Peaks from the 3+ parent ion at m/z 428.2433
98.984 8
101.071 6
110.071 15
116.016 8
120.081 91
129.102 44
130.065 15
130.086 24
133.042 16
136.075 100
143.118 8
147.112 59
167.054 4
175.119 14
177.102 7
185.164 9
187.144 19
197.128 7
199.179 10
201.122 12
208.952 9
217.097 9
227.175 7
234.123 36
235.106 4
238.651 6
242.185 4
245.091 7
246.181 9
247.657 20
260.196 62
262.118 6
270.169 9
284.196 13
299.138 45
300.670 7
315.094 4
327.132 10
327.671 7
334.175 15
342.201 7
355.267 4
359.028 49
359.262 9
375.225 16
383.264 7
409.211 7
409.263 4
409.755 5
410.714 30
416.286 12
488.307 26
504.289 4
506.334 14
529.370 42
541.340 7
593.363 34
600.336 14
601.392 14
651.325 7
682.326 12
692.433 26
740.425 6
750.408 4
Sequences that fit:
  GLHTLC(+57.02)LLDIK - 0.99
PTMs: carbamidomethylation on C6
Calculated mass: 1281.7115 Da
Precursor error: -2.7 ppm
Intensity explained: 28%
Bonds covered: 6 of 10
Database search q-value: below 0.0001
Source protein: diphthine methyl ester synthase (100120480, A0A7M7M255)
Species: Nasonia vitripennis
Measured neutral mass: 1281.708 Da
Explained peaks:
98.984 8 unassigned
101.071 6 unassigned
110.071 15 immonium H
116.016 8 unassigned
120.081 91 unassigned
129.102 44 y1-H2O
130.065 15 unassigned
130.086 24 y1-NH3
133.042 16 immonium C(cam)
136.075 100 unassigned
143.118 8 a2
147.112 59 y1
167.054 4 unassigned
175.119 14 unassigned
177.102 7 unassigned
185.164 9 unassigned
187.144 19 unassigned
197.128 7 unassigned
199.179 10 unassigned
201.122 12 unassigned
208.952 9 unassigned
217.097 9 unassigned
227.175 7 unassigned
234.123 36 unassigned
235.106 4 unassigned
238.651 6 unassigned
242.185 4 y2-H2O
245.091 7 unassigned
246.181 9 unassigned
247.657 20 unassigned
260.196 62 y2
262.118 6 unassigned
270.169 9 unassigned
284.196 13 unassigned
299.138 45 unassigned
300.670 7 unassigned
315.094 4 unassigned
327.132 10 unassigned
327.671 7 unassigned
334.175 15 unassigned
342.201 7 int LLD
355.267 4 unassigned
359.028 49 unassigned
359.262 9 unassigned
375.225 16 y3
383.264 7 unassigned
409.211 7 b4
409.263 4 unassigned
409.755 5 unassigned
410.714 30 unassigned
416.286 12 unassigned
488.307 26 y4
504.289 4 b5-H2O
506.334 14 unassigned
529.370 42 unassigned
541.340 7 unassigned
593.363 34 unassigned
600.336 14 unassigned
601.392 14 y5
651.325 7 unassigned
682.326 12 b6
692.433 26 unassigned
740.425 6 unassigned
750.408 4 unassigned

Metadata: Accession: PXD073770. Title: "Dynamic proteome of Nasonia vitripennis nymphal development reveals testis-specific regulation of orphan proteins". In terms of species, the sample is from Nasonia vitripennis. Protein digestion was performed with trypsin. Which instrument? Q Exactive HF.